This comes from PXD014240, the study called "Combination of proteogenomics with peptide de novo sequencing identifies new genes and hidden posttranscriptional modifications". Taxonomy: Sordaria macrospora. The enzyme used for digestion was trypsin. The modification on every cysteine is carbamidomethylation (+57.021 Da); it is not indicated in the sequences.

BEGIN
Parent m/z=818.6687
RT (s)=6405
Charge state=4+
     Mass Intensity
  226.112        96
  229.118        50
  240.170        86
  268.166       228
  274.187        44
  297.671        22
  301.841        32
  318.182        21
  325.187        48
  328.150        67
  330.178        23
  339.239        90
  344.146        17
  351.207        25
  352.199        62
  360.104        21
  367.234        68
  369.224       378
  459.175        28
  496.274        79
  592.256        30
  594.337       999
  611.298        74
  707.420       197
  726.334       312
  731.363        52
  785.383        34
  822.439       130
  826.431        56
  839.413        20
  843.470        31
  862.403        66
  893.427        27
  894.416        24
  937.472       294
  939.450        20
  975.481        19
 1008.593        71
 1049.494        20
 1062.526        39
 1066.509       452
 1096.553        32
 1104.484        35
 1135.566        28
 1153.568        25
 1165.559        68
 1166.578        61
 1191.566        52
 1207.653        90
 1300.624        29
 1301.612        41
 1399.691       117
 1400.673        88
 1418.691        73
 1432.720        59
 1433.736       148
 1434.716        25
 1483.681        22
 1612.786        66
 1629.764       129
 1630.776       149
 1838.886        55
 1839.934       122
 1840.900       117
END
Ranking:
1. ISFEDLFDHPVVTEPIPGLVEDDIPQPPR, probability 90%
PTMs: none
Chemical formula: C150H227N35O47
Backbone bonds with an ion: 13 of 28
Taxon: Sordaria macrospora
Peak identities: 594.34: y(5)+ | 1066.51: y(9)+ | 369.22: y(3)+ | 937.47: y(8)+ | 268.17: internal IPG | 707.42: y(6)+ | 1630.78: b(14)+ iso1 | 822.44: y(7)+ | 1629.76: b(14)+ | 1839.93: b(16)+ | 1399.69: b(12)+ | 496.27: internal PGLVE | 611.30: internal PGLVED | 367.23: internal PGLV | 328.15: internal TEP | 352.20: y(3)-NH3+ | 1432.72: y(13)+ | 229.12: internal DL | 1104.48: b(9)+ | 592.26: b(5)+ | 1300.62: b(11)+ | 459.18: internal VEDD | 330.18: b(3)-H2O+ | 297.67: y(5)++ | 360.10: internal EDD | 1049.49: y(9)-NH3+ | 975.48: y(26)+++ | 344.15: internal VED